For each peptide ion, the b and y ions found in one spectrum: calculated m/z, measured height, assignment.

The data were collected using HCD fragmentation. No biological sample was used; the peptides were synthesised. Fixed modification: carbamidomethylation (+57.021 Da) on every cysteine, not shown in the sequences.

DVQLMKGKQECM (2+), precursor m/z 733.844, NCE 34
150.058 8 y1
215.103 42 b2
310.089 42 y2
343.161 100 b3
439.132 4 y3
440.704 2 y7++
456.245 35 b4
514.781 2 b9++
562.767 6 y9++
567.190 5 y4
579.303 5 b10++
587.286 6 b5
626.796 13 y10++
659.318 7 b11++
676.330 6 y11++
695.285 7 y5
752.307 36 y6
772.402 3 b7
880.402 39 y7
900.497 6 b8
1011.442 37 y8
1028.556 4 b9
1124.526 22 y9
1157.598 8 b10
1252.585 3 y10

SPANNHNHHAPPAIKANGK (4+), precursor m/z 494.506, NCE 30
185.092 51 b2
256.129 29 b3
368.549 39 y11+++
389.214 57 y4
448.272 100 y9++
505.221 34 b9++
517.309 63 y5
573.964 49 y16+++
597.643 81 y17+++
673.311 65 b13++
798.483 34 y8
895.536 73 y9

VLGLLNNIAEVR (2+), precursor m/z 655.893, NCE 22
175.119 21 y1
213.160 48 b2
270.181 39 b3
274.187 22 y2
383.265 53 b4
403.230 22 y3
464.764 8 y8++
474.267 44 y4
496.349 33 b5
521.306 7 y9++
549.817 54 y10++
587.351 16 y5
606.359 39 y11++
610.392 8 b6
701.394 27 y6
724.435 6 b7
815.437 97 y7
837.519 11 b8
908.556 8 b9
928.521 100 y8
1037.599 8 b10
1041.605 9 y9
1098.627 88 y10
1136.667 9 b11
1211.711 1 y11

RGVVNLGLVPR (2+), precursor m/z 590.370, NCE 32
175.119 42 y1
214.130 2 b2
272.172 62 y2
313.198 4 b3
320.200 8 b6++
348.711 23 b7++
371.240 9 y3
405.253 6 b8++
412.267 5 b4
484.324 4 y4
526.310 11 b5
541.346 22 y5
639.394 5 b6
654.430 15 y6
696.415 45 b7
768.473 21 y7
809.499 68 b8
867.541 17 y8
908.568 100 b9
966.609 12 y9
1005.620 13 b10
1023.631 64 y10

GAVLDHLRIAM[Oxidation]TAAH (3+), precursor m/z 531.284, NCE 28
129.066 11 b2
156.077 65 y1
227.114 11 y2
228.134 45 b3
298.151 2 y3
341.218 5 b4
365.681 1 y7++
399.199 2 y4
431.748 7 b8++
443.732 9 y8++
456.245 8 b5
488.290 4 b9++
500.274 14 y9++
523.809 4 b10++
546.234 3 y5
568.803 42 y10++
593.304 4 b6
597.327 4 b11++
626.317 76 y11++
647.850 7 b12++
682.859 100 y12++
683.369 69 b13++
706.388 3 b7
718.888 21 b14++
730.355 2 y7
732.393 31 y13++
767.912 1 y14++
1046.611 1 b10

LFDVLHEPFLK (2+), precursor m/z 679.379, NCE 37
147.113 59 y1
260.197 52 y2
261.160 38 b2
376.187 91 b3
385.713 12 y6++
407.265 11 y3
442.255 12 y7++
475.255 10 b4
476.250 4 b8++
491.790 4 y8++
504.318 100 y4
549.303 4 y9++
622.837 5 y10++
633.361 18 y5
725.398 14 b6
770.420 28 y6
854.441 21 b7
883.504 17 y7
951.493 7 b8
982.572 10 y8
1097.599 18 y9
1098.562 18 b9

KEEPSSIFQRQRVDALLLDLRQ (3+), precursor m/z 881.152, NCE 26
147.076 12 y1
303.178 1 y2
387.187 2 b3
416.262 99 y3
743.892 2 b12++
793.426 1 b13++
850.939 32 b14++
886.458 2 b15++
941.578 12 y8
1113.598 100 b19++
1128.135 2 y19++

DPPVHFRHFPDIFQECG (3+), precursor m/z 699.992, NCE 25
213.087 9 b2
236.070 100 y2
310.140 2 b3
365.113 15 y3
409.208 2 b4
493.171 3 y4
493.751 1 b8++
546.267 2 b5
567.286 6 b9++
615.812 24 b10++
640.240 3 y5
673.325 22 b11++
693.336 2 b6
729.867 31 b12++
803.402 44 b13++
845.383 3 y13++
867.431 53 b14++
894.917 2 y14++
931.952 83 b15++
943.444 23 y15++
965.403 2 y8
986.495 2 b8
1133.564 5 b9

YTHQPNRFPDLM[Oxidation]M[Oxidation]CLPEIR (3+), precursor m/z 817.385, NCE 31
175.119 17 y1
265.118 4 b2
288.203 25 y2
402.177 19 b3
514.298 13 y4
530.236 25 b4
627.382 6 y5
628.794 8 b10++
685.336 5 b11++
758.854 6 b12++
787.413 13 y6
855.412 9 y13++
934.448 5 y7
960.960 100 y15++
1024.989 15 y16++
1093.519 6 y17++
1406.648 5 y11

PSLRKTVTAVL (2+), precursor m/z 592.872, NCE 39
132.102 26 y1
185.092 34 b2
231.170 47 y2
342.214 13 b6++
391.748 20 b7++
442.272 30 b8++
454.277 29 b4
477.790 100 b9++
527.324 25 b10++
683.420 30 b6
782.488 43 b7
883.536 23 b8
954.573 81 b9
1053.641 15 b10

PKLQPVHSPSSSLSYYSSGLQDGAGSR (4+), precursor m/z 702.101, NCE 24
175.119 6 y1
226.155 6 b2
262.151 3 y2
319.172 23 y3
345.662 19 y7++
390.210 6 y4
400.742 3 b7++
402.204 8 y8++
430.715 6 y9++
444.259 5 b8++
447.231 50 y5
467.298 2 b4
474.231 16 y10++
482.596 4 b14+++
517.747 14 y11++
536.951 3 b15+++
562.258 68 y6
591.305 9 b16+++
599.278 9 y12++
620.316 14 b17+++
623.333 6 b12++
649.327 6 b18+++
668.334 7 b19+++
679.875 11 b13++
690.317 100 y7
706.029 5 b20+++
723.391 45 b14++
748.715 5 b21+++
787.057 7 b22+++
803.401 18 y8
804.923 65 b15++
860.422 37 y9
886.454 32 b16++
929.970 16 b17++
947.454 27 y10
973.486 10 b18++
1001.997 35 b19++
1034.486 25 y11
1058.539 9 b20++

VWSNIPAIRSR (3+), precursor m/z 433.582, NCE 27
175.119 1 y1
262.151 1 y2
286.155 6 b2
301.690 1 y5++
350.217 6 y6++
373.187 1 b3
406.759 2 y7++
418.252 1 y3
463.780 5 y8++
507.296 100 y9++
531.336 1 y4
600.336 31 y10++
602.373 1 y5
699.426 4 y6
812.510 1 y7
1013.585 1 y9

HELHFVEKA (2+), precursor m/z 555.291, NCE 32
218.150 100 y2
267.109 60 b2
332.664 70 b5++
380.193 39 b3
382.198 35 b6++
446.719 52 b7++
510.767 37 b8++
517.252 58 b4
593.329 36 y5
664.320 78 b5
763.389 84 b6
843.472 42 y7
892.431 81 b7
972.515 40 y8

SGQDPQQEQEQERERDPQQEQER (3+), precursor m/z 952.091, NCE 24
175.119 4 y1
388.146 2 b4
432.220 3 y3
593.284 5 y9++
735.856 7 y11++
817.380 4 y6
864.406 3 y13++
870.359 2 b8
914.433 48 y7
970.920 100 b16++
992.957 5 y15++
1127.460 2 b10
1212.026 5 b20++
1340.577 5 b22++